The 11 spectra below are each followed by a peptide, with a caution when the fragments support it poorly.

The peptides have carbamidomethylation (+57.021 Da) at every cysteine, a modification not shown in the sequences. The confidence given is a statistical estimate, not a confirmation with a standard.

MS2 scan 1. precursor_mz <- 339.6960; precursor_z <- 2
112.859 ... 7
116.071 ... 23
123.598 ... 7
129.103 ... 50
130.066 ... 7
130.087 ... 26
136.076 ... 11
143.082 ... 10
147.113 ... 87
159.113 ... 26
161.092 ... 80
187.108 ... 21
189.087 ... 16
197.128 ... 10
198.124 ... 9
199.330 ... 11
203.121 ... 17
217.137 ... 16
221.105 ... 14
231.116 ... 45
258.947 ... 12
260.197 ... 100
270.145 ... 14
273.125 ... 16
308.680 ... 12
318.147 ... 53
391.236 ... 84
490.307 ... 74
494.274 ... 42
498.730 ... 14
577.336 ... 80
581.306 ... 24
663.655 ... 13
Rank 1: TSVMLK (prob. 99%)
Precursor mass error: -1.1 ppm
Peaks accounted for:
129.103,y1-H2O
130.087,y1-NH3
147.113,y1
159.113,internal SV-CO
161.092,a2
187.108,internal SV
189.087,b2
203.121,internal VM-CO
231.116,internal VM
260.197,y2
270.145,b3-H2O
318.147,internal SVM
391.236,y3
490.307,y4
577.336,y5

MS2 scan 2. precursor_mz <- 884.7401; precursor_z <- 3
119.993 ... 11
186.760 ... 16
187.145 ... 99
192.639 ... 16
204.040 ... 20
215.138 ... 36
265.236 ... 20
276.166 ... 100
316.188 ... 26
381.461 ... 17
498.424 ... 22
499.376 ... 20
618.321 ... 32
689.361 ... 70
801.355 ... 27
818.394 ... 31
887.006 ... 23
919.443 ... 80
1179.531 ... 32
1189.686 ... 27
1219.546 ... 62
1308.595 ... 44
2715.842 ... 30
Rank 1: TITSQDKPSGN(+0.98)DVEMETEANLDTR (prob. 35%); else TITSQDKPSGNDVEMETEANLDTR via the M+1 peak (prob. 30%); else TITSQ(+0.98)DKPSGNDVEMETEANLDTR (prob. 20%)
Peaks accounted for (first sequence):
187.145,a2
215.138,b2
276.166,y2
316.188,b3
618.321,y5
689.361,y6
818.394,y7
919.443,y8
1179.531,y10
1219.546,y22²⁺
1308.595,y11

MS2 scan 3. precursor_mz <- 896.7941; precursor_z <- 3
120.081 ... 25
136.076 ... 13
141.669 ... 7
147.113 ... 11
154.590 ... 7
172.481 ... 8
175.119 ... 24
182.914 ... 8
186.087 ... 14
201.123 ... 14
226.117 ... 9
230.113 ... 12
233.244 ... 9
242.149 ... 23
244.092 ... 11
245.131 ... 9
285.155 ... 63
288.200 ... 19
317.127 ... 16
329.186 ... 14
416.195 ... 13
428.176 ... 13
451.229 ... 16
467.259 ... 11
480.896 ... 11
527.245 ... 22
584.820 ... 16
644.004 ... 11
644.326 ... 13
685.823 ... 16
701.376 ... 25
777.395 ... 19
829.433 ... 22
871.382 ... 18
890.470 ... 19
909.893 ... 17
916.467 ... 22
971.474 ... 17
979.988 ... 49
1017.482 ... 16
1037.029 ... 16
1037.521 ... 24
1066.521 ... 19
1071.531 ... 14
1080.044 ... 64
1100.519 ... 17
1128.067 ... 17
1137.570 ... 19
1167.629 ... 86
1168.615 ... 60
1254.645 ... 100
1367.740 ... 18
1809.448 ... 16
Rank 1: VGQMLSIQDNSFISPQLQHIFER via the M+1 peak (prob. 90%)
Peaks accounted for:
120.081,immonium F
175.119,y1
186.087,internal GQ
201.123,internal LS
226.117,y3²⁺
242.149,internal IQ
244.092,internal QD
245.131,internal ML
285.155,b3
317.127,internal GQM
416.195,b4
451.229,y3
467.259,internal PQLQ
701.376,y5
829.433,y6
971.474,y16-NH3²⁺
979.988,y16²⁺
1071.531,y18-NH3²⁺
1080.044,y18²⁺
1128.067,y19-NH3²⁺
1167.629,y9
1254.645,y10
1367.740,y11

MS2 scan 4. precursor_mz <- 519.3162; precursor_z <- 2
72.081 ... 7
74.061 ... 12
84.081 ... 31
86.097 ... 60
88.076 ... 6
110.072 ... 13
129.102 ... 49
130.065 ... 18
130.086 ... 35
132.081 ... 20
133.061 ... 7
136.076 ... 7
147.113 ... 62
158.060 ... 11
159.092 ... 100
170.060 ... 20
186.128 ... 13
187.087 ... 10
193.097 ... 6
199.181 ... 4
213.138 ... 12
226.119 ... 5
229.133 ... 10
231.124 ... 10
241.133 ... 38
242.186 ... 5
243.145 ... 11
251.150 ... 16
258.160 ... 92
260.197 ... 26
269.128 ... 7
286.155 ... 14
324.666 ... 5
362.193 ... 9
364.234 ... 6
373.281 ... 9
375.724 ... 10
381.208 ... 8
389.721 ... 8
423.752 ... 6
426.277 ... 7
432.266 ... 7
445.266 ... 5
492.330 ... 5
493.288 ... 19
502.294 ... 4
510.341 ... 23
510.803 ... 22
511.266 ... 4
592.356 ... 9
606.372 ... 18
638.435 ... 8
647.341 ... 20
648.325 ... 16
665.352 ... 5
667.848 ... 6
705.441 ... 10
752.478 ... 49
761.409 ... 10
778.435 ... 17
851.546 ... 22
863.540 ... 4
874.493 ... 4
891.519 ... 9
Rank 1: WVNKHLIK (prob. 99%)
Precursor mass error: -0.3 ppm
Peaks accounted for:
72.081,immonium V
84.081,immonium K-NH3
86.097,immonium L/I
110.072,immonium H
129.102,y1-H2O
130.086,y1-NH3
147.113,y1
159.092,immonium W
242.186,y2-H2O
243.145,internal NK
251.150,internal HL
258.160,a2
260.197,y2
286.155,b2
324.666,b5-NH3²⁺
364.234,internal HLI
373.281,y3
381.208,b6-NH3²⁺
389.721,b6²⁺
426.277,y7²⁺
492.330,y4-H2O
493.288,internal NKHL
510.341,y4
510.803,p-NH3²⁺
511.266,b4-NH3
638.435,y5
647.341,b5-H2O
648.325,b5-NH3
665.352,b5
752.478,y6
761.409,b6-NH3
778.435,b6
851.546,y7
874.493,b7-NH3
891.519,b7

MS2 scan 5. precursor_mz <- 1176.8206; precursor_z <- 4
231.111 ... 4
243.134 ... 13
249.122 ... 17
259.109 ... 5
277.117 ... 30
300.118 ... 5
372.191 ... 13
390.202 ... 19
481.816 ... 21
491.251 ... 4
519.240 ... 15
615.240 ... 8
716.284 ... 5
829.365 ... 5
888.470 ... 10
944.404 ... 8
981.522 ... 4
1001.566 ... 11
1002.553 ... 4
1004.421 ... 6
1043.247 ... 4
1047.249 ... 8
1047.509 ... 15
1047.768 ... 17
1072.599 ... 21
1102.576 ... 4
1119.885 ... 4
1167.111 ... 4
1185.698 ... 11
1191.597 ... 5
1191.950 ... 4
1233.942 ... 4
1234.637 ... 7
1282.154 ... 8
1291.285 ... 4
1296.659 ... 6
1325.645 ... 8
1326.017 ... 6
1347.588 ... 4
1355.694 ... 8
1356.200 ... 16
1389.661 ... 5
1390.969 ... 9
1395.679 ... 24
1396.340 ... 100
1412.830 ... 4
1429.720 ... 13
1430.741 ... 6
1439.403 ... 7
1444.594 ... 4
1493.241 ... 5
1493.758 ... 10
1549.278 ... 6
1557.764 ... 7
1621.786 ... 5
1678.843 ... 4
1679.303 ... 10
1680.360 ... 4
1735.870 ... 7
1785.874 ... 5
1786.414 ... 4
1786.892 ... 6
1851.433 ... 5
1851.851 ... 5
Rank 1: EFLEPDSWETLDQQQFFTEEELKEYENIIALQENELKK via the M+1 peak (prob. 70%); else EFLEPDSWETLDQQ(+0.98)QFFTEEELKEYENIIALQENELKK (prob. 10%); else EFLEPDSWETLDQQQ(+0.98)FFTEEELKEYENIIALQENELKK (prob. 5%)
Peaks accounted for (first sequence):
249.122,a2
259.109,b2-H2O
277.117,b2
300.118,internal PDS
372.191,b3-H2O
390.202,b3
491.251,a4
519.240,b4
615.240,internal PDSWE
716.284,internal PDSWET
888.470,y7
981.522,y16²⁺
1001.566,y8
1004.421,b8
1072.599,y9
1102.576,y18²⁺
1167.111,y19²⁺
1185.698,y10
1233.942,y30³⁺
1282.154,y21²⁺
1347.588,b11
1355.694,y22²⁺
1356.200,y22²⁺ iso1
1395.679,y34³⁺
1412.830,y12
1493.241,y24²⁺
1678.843,y27²⁺
1785.874,y29²⁺
1851.851,b30²⁺

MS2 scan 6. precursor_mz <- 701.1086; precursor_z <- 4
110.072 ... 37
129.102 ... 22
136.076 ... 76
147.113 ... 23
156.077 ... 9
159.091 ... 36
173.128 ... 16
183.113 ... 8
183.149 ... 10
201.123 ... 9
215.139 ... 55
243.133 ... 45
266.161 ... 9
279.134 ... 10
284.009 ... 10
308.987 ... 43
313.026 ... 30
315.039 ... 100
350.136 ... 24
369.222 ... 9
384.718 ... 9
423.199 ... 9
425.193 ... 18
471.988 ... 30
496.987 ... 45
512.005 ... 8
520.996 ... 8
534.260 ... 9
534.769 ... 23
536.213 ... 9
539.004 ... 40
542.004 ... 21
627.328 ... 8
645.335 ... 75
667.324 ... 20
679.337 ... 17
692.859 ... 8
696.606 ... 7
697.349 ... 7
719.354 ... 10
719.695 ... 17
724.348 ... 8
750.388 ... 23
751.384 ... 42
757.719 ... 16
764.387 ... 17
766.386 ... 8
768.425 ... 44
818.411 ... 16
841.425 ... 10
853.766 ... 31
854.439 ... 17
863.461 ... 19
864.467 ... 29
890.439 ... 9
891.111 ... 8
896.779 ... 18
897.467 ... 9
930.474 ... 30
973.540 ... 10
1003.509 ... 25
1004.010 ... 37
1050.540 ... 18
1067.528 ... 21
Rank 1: IETWHKPDLGTLENVHGLDPNTWK via the M+1 peak (prob. 90%)
Peaks accounted for:
110.072,immonium H
129.102,y1-H2O
147.113,y1
159.091,immonium W
215.139,a2
243.133,b2
423.199,internal HGLD
425.193,internal TWH
534.260,y9²⁺
627.328,y5-H2O
645.335,y5
667.324,b5
696.606,p-NH3⁴⁺
719.354,b19³⁺
719.695,b19³⁺ iso1
757.719,y20³⁺
897.467,y16²⁺
930.474,y8
1003.509,y18²⁺
1004.010,y18²⁺ iso1
1067.528,y9

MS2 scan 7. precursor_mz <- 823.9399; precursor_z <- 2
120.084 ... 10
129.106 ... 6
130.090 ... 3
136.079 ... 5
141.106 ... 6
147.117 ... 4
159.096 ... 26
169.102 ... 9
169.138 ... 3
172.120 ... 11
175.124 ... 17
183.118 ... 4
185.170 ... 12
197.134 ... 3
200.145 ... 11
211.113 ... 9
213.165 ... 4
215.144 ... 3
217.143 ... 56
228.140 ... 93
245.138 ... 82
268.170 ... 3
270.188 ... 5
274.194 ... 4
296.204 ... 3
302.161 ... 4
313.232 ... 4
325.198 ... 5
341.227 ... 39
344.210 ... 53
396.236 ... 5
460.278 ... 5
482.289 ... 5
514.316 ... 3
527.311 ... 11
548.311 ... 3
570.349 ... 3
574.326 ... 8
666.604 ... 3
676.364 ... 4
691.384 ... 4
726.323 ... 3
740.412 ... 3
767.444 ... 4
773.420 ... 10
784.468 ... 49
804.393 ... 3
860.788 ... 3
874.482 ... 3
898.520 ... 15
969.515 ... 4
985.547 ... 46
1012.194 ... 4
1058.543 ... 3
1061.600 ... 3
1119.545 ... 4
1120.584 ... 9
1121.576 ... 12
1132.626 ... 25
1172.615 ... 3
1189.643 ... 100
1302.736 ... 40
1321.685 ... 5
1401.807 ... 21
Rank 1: MIVLGFSN(+0.98)PINWVR (prob. 35%); else MIVLGFSNPINWVR via the M+1 peak (prob. 15%); else MIVLGFSNPIN(+0.98)WVR (prob. 10%)
Peaks accounted for (first sequence): nothing assigned

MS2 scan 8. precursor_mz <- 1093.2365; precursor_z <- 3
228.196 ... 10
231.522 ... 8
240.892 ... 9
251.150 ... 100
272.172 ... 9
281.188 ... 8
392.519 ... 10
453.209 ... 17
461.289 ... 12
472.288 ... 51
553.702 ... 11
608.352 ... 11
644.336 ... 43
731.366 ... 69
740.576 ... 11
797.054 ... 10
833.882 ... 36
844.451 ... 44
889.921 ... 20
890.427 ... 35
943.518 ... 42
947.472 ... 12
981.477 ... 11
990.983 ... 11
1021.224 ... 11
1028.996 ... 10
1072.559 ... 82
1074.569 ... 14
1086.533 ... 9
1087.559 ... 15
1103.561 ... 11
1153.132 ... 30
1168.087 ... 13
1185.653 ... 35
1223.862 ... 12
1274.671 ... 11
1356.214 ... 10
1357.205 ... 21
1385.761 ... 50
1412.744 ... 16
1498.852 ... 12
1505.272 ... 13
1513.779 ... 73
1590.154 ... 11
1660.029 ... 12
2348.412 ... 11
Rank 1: HISDLYEDLRDGHN(+0.98)LISLLEVLSGDSLPR (prob. 60%); else HISDLYEDLRDGHNLISLLEVLSGDSLPR via the M+1 peak (prob. 30%)
The extra dalton could be deamidation or an isotope peak.
Peaks accounted for (first sequence):
251.150,b2
272.172,y2
453.209,b4
472.288,y4
644.336,y6
731.366,y7
833.882,b14²⁺
844.451,y8
890.427,b15²⁺
943.518,y9
981.477,b17-H2O²⁺
1072.559,y10
1087.559,p-NH3³⁺
1103.561,b19²⁺
1153.132,y21²⁺
1168.087,b20²⁺
1185.653,y11
1385.761,y13
1498.852,y14
1505.272,y27-H2O²⁺

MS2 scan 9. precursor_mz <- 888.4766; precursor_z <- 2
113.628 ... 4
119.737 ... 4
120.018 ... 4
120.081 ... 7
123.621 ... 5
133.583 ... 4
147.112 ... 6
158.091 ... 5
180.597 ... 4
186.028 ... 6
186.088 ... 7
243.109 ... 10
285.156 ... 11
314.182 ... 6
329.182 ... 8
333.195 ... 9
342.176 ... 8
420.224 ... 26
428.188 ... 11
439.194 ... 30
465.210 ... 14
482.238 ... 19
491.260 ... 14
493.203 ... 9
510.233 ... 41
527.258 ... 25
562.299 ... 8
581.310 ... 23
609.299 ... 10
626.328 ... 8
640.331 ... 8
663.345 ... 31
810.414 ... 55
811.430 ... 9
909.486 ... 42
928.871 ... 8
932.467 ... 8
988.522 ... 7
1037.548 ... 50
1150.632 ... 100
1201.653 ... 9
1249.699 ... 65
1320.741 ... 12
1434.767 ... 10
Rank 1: VGGQNAVLQVFTAASWK (prob. 99%)
Precursor mass error: +1.1 ppm
Peaks accounted for:
120.081,immonium F
147.112,y1
158.091,internal GQ-CO
186.088,internal GQ
243.109,internal QN
285.156,internal NAV
314.182,a4
333.195,y2
342.176,b4
420.224,y3
439.194,b5-NH3
491.260,y4
510.233,b6-NH3
527.258,b6
562.299,y5
609.299,b7-NH3
626.328,b7
663.345,y6
810.414,y7
909.486,y8
1037.548,y9
1150.632,y10
1249.699,y11
1320.741,y12
1434.767,y13

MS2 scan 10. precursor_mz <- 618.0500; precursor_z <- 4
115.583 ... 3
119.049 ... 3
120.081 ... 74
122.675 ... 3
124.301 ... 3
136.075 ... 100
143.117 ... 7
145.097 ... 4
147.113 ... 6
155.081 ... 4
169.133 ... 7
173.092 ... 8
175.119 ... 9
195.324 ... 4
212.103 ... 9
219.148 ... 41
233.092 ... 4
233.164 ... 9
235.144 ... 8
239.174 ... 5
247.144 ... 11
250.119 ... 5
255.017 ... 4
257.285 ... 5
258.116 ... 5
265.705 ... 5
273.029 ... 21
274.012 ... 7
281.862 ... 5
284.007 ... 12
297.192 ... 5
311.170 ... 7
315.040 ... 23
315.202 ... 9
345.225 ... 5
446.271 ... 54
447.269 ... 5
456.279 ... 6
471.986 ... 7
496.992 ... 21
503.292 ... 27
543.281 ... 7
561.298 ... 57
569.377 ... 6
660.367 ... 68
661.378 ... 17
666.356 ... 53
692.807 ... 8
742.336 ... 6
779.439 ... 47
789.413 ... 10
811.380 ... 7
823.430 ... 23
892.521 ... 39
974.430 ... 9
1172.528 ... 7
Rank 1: FVDGLMIHSGDPVN(+0.98)YYVDTAVR (prob. 55%); else FVDGLMIHSGDPVNYYVDTAVR via the M+1 peak (prob. 35%)
The extra dalton could be deamidation or an isotope peak.
Peaks accounted for (first sequence):
120.081,immonium F
136.075,immonium Y
145.097,internal TA-CO
155.081,internal TA-H2O
173.092,internal TA
175.119,y1
219.148,a2
247.144,b2
345.225,y3
446.271,y4
561.298,y5
660.367,y6
823.430,y7
1172.528,b11

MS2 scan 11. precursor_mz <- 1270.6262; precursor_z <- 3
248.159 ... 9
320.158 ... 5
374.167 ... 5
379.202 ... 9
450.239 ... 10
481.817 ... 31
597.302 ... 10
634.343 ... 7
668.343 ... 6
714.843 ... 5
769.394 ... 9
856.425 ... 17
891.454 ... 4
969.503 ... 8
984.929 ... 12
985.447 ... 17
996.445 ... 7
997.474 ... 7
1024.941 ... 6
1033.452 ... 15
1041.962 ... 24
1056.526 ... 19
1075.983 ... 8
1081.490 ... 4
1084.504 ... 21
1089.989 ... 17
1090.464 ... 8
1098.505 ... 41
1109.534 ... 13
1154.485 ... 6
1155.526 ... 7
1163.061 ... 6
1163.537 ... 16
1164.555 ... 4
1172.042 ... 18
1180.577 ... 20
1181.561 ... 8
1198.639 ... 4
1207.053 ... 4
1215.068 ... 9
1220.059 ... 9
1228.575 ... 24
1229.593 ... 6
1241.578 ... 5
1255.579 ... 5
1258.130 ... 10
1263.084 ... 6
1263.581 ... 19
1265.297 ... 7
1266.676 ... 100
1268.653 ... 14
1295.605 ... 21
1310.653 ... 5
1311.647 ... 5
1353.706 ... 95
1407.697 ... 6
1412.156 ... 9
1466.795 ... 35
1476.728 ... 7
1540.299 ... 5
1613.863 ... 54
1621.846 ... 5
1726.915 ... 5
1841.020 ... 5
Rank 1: FATTFYQHLADSKNDNDNIFLSPLSISTAFAMTK via the M+1 peak (prob. 90%)
Peaks accounted for:
248.159,y2
320.158,b3
379.202,y3
450.239,y4
597.302,y5
668.343,y6
769.394,y7
856.425,y8
969.503,y9
984.929,b17²⁺
996.445,b8
1033.452,b18-NH3²⁺
1041.962,b18²⁺
1056.526,y10
1089.989,b19-NH3²⁺
1098.505,b19²⁺
1109.534,b9
1163.537,b10-NH3
1172.042,b20²⁺
1180.577,b10
1220.059,b21-NH3²⁺
1228.575,b21²⁺
1263.084,b22-H2O²⁺
1263.581,b22-NH3²⁺
1266.676,y12
1295.605,b11
1353.706,y13
1412.156,b25-NH3²⁺
1466.795,y14
1613.863,y15
1726.915,y16
1841.020,y17

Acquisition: Taxonomy: Homo sapiens. Protease used: trypsin. Tandem mass spectra were obtained by HCD.